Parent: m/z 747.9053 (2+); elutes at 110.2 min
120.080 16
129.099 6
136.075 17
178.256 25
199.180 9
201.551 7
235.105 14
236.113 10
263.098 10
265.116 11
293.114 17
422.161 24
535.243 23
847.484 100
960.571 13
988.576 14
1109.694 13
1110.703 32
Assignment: YEELIPFLLMAR
Estimated probability: 0.90
Elemental formula: C71H111N15O18S
Backbone bonds with an ion: 4 of 11
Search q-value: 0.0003
Measured neutral mass: 1493.796 Da
Ion assignments:
120.080 16 imm. F
129.099 6 ?
136.075 17 imm. Y
178.256 25 ?
199.180 9 ?
201.551 7 ?
235.105 14 ?
236.113 10 ?
263.098 10 ?
265.116 11 a2
293.114 17 b2
422.161 24 b3
535.243 23 b4
847.484 100 y7
960.571 13 y8
988.576 14 ?
1109.694 13 ?
1110.703 32 ?

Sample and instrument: Conditions of this sample: organism: Saccharomyces cerevisiae. The protein sample was treated with trypsin for digestion. Fragmentation was done with HCD.